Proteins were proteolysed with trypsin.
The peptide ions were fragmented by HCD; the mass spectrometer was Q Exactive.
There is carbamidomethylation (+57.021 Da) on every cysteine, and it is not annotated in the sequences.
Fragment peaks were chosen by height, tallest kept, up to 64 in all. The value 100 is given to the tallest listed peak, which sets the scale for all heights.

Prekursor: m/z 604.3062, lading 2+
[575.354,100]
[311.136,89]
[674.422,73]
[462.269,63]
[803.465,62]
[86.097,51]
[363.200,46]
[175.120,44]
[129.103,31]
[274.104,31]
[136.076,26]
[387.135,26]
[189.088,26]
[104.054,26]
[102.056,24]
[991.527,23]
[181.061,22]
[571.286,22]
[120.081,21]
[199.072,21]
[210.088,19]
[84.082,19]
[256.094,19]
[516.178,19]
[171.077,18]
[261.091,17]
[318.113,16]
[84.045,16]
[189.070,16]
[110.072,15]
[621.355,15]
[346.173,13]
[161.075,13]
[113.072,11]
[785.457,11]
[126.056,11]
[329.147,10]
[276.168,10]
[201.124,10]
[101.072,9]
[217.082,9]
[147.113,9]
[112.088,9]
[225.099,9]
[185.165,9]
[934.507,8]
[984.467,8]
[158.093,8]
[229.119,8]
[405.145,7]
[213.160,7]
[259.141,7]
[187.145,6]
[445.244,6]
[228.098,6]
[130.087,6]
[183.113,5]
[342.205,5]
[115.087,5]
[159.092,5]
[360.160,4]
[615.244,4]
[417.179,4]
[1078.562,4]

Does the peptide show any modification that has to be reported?
No, there is none to report.

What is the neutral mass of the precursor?
Multiplying (m/z − 1.00728) by 2 gives a neutral mass of 1206.598 Da.

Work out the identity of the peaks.
y(1) = 175.120 | y(2) = 276.168 | y(3) = 363.200 | y(4) = 462.269 | y(5) = 575.354 | y(6) = 674.422 | y(7) = 803.465 | y(8) = 934.507 | y(9) = 991.527 | y(10) = 1078.562 | b(2) = 217.082 | b(3) = 274.104 | b(4) = 405.145 | y(1)-NH3 = 158.093 | y(2)-NH3 = 259.141 | y(3)-NH3 = 346.173 | y(4)-NH3 = 445.244 | y(7)-H2O = 785.457 | b(2)-H2O = 199.072 | b(3)-H2O = 256.094 | b(4)-H2O = 387.135 | b(5)-H2O = 516.178 | b(6)-H2O = 615.244 | a(1) = 102.056 | a(2) = 189.088 | int. GM-CO = 161.075 | int. VI-CO = 185.165 | int. GM = 189.070 | int. EV-CO = 201.124 | int. VI = 213.160 | int. EV = 229.119 | int. ME = 261.091 | int. GME = 318.113 | int. EVI = 342.205 | int. MEV = 360.160 | int. GMEV = 417.179 | imm. E-H2O = 84.045 | imm. L/I = 86.097 | imm. M = 104.054 | imm. R-NH3 = 112.088

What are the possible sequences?
- ESGMEVIVSTR - 99%